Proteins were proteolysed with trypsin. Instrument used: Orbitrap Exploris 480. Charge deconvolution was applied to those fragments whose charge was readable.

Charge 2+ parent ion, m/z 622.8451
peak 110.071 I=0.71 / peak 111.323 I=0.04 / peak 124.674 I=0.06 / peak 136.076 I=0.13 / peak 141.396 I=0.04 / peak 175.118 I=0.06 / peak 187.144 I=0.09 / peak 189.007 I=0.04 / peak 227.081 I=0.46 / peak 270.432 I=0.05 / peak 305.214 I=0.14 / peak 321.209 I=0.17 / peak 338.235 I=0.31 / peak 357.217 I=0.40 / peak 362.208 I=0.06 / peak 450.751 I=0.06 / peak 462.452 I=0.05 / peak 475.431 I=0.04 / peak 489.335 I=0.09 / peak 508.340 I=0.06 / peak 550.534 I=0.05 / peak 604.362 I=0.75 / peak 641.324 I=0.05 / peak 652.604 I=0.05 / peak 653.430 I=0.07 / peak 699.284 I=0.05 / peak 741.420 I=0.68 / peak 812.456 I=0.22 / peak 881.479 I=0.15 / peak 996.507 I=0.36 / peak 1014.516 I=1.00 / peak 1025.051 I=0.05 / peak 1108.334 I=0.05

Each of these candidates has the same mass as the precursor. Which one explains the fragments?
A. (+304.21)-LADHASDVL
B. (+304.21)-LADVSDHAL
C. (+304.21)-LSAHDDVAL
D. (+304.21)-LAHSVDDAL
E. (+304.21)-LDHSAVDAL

Option A: (+304.21)-LADHASDVL. b and y ions matched to peaks: 6 for A, 3 for B, 1 for C, 2 for D and 0 for E.

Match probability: 0.99
Ions assigned: immonium H (110.07), intact tag (305.21), b4-H2O²⁺ (362.21), b2 (489.34), b3 (604.36), y6 (641.32), b4 (741.42), b5 (812.46), b6-H2O (881.48), b7-H2O (996.51), b7 (1014.52)